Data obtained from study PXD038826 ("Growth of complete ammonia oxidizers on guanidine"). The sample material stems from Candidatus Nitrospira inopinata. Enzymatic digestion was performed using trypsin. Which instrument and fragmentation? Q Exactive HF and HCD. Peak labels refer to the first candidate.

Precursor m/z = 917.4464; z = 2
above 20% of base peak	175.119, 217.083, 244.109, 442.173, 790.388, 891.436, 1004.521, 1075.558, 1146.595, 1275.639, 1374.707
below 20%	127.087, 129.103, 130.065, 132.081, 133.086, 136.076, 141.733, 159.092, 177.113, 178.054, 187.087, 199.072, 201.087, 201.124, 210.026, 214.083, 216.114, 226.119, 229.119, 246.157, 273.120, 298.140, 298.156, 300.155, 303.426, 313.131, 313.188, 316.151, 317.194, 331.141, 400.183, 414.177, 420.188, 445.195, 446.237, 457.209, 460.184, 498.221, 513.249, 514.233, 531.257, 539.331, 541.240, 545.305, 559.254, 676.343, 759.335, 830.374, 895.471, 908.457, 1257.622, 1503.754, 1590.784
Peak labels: 175.12 y1 +R, 246.16 y2 +A, 317.19 y3 +A, 446.24 y4 +E, 545.31 y5 +V, 676.34 y6 +M, 790.39 y7 +N, 891.44 y8 +T, 1004.52 y9 +L, 1075.56 y10 +A, 1146.60 y11 +A, 1275.64 y12 +E, 1374.71 y13 +V, 1503.75 y14 +E, 1590.78 y15 +S, 244.11 b2 +GW, 331.14 b3 +S, 460.18 b4 +E, 559.25 b5 +V, 759.34 b7 +EA, 830.37 b8 +A, 1257.62 y12-H2O, 313.13 b3-H2O, 442.17 b4-H2O, 541.24 b5-H2O, 216.11 a2, 531.26 a5, 199.07 internal-SE-H2O, 201.09 internal-EA, 201.12 internal-EV-CO, 217.08 internal-SE, 229.12 internal-EV, 298.14 internal-SEV-H2O, 300.16 internal-VEA, 316.15 internal-SEV, 445.20 internal-SEVE, 159.09 immonium W
Putative IDs:
* GWSEVEAALTNMVEAAR [99%]
Elemental formula: C78H124N22O27S
Theoretical neutral mass: 1832.8727 Da
Cleavages seen: 15 of 16
Source protein: 5-methyltetrahydropteroyltriglutamate--homocysteine methyltransferase (metE, A0A0S4KPR4)
Residues: 742-758
Precursor neutral mass: 1832.878 Da